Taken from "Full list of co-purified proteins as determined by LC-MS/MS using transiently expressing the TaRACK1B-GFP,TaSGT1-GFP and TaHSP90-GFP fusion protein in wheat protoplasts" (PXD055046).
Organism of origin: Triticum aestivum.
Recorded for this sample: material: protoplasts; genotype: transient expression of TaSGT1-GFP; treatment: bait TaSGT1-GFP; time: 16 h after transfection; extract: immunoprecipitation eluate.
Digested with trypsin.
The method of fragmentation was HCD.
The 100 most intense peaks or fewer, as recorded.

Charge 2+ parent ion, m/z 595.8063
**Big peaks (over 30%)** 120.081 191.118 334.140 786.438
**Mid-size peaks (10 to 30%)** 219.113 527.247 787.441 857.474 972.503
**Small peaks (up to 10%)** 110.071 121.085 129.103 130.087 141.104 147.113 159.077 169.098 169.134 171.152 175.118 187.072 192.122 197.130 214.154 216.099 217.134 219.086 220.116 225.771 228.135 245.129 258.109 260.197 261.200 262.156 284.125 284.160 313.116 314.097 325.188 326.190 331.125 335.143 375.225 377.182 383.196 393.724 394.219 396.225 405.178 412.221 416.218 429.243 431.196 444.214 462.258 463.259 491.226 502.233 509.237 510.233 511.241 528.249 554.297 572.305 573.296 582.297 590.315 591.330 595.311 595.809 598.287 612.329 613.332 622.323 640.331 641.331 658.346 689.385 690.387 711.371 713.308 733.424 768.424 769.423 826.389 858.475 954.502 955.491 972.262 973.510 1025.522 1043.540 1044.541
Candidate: FADAPVQSDIK
Certainty: 0.99
PTMs: none; Formula: C53H83N13O18; Theoretical neutral mass: 1189.5979 Da; Backbone bonds with an ion: 10 of 10; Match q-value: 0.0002; Precursor neutral mass: 1189.598 Da; Order not shown by the fragments: none
Matched peaks:
- 147.113: y1
- 260.197: y2
- 375.225: y3
- 462.258: y4
- 590.315: y5
- 689.385: y6
- 786.438: y7
- 393.724: y7²⁺
- 857.474: y8
- 429.243: y8²⁺
- 972.503: y9
- 1043.540: y10
- 219.113: b2
- 334.140: b3
- 405.178: b4
- 502.233: b5
- 129.103: y1-H2O
- 130.087: y1-NH3
- 572.305: y5-H2O
- 768.424: y7-H2O
- 1025.522: y10-H2O
- 191.118: a2
- 377.182: a4
- 595.809: precursor²⁺
- 141.104: int AP-CO
- 159.077: int AD-CO
- 169.098: int AP
- 169.134: int PV-CO
- 187.072: int AD
- 197.130: int PV
- 216.099: int QS
- 228.135: int VQ
- 258.109: int ADA
- 284.125: int DAP
- 313.116: int QSD-H2O
- 325.188: int PVQ
- 331.125: int QSD
- 383.196: int DAPV
- 396.225: int APVQ
- 412.221: int PVQS
- 527.247: int PVQSD
- 640.331: int PVQSDI
- 120.081: F immonium
- 121.085: F immonium iso1
- 192.122: a2 iso1
- 220.116: b2 iso1
- 261.200: y2 iso1
- 326.190: int PVQ iso1
- 335.143: b3 iso1
- 463.259: y4 iso1
- 528.249: int PVQSD iso1
- 641.331: int PVQSDI iso1
- 690.387: y6 iso1
- 769.423: y7-H2O iso1
- 787.441: y7 iso1
- 858.475: y8 iso1
- 973.510: y9 iso1
- 1044.541: y10 iso1